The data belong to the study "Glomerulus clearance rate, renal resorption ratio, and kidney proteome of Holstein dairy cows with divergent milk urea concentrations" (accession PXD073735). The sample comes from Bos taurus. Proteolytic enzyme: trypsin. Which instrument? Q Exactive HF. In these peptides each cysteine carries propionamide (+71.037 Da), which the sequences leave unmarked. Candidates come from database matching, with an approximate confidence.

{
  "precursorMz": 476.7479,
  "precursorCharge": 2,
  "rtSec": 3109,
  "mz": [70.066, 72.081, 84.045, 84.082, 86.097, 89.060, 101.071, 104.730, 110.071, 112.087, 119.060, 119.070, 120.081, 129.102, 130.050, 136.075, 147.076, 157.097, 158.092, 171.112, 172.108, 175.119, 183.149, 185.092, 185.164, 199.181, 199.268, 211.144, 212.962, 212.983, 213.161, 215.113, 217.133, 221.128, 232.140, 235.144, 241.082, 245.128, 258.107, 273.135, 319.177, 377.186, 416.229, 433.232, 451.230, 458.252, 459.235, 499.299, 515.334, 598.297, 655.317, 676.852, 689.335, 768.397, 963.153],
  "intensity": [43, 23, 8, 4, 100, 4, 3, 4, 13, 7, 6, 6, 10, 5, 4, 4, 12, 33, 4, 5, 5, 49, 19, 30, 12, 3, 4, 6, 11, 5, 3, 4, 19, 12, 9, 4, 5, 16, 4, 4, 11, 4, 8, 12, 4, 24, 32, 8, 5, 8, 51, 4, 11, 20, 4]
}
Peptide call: SPIGFFER
How sure: confident
Other possibilities: none
Modified residues: none; Formula: C45H65N11O12; Mass error: -0.2 ppm; Share of listed intensity explained: 56%; Cleavages seen: 6 of 7; Observed mass: 951.481 Da; Residues the ladder does not order: F6-E7
Marked peaks: 70.066 P immonium | 84.045 E-H2O immonium | 86.097 L/I immonium | 112.087 R-NH3 immonium | 120.081 F immonium | 157.097 a2 | 158.092 y1-NH3 | 171.112 IG internal | 175.119 y1 | 183.149 PI-CO internal | 185.092 b2 | 211.144 PI internal | 433.232 y7^2 | 451.230 y3 | 598.297 y4 | 655.317 y5 | 768.397 y6